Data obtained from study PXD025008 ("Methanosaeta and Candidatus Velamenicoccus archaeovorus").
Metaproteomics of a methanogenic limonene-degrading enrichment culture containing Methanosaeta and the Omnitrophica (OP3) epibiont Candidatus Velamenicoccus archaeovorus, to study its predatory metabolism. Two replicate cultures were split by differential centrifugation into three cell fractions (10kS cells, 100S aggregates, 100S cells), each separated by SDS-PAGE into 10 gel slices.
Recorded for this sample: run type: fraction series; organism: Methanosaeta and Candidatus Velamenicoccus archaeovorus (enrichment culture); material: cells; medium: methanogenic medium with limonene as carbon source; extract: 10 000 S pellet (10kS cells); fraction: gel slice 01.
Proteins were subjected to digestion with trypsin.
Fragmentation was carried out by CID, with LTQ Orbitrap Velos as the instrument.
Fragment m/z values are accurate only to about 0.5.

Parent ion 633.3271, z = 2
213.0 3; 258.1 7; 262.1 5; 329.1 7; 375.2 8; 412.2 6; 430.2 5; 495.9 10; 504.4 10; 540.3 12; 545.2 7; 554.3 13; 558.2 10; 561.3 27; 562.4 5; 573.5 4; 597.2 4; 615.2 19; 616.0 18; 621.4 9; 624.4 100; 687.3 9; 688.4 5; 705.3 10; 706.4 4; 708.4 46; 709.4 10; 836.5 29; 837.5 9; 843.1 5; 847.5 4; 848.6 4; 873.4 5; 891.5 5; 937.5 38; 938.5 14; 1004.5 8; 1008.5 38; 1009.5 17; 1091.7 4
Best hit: TGVATQFGELSR
Chance of being right: 0.99
Runners-up: none
PTMs: none | Precursor error: -1.2 ppm | Cleavages seen: 9 of 11 | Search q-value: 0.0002 | Precursor neutral mass: 1264.640 Da | Residues whose order the peaks leave open: T1-G2, G8-E9
Peak annotations: 624.4 is precursor-H2O 2+, 708.4 is y6, 937.5 is y8, 1008.5 is y9, 836.5 is y7, 561.3 is y5, 1009.5 is y9 13C, 938.5 is y8 13C, 554.3 is y10 2+, 540.3 is b6-H2O, 709.4 is y6 13C, 495.9 is y9-H2O 2+, 558.2 is b6, 705.3 is b7, 837.5 is y7 13C, 687.3 is b7-H2O, 375.2 is y3, 1004.5 is b10, 258.1 is b3, 329.1 is b4, 412.2 is b5-H2O, 430.2 is b5, 562.4 is y5 13C, 262.1 is y2, 873.4 is b9-H2O, 891.5 is b9, 706.4 is b7 13C, 1091.7 is b11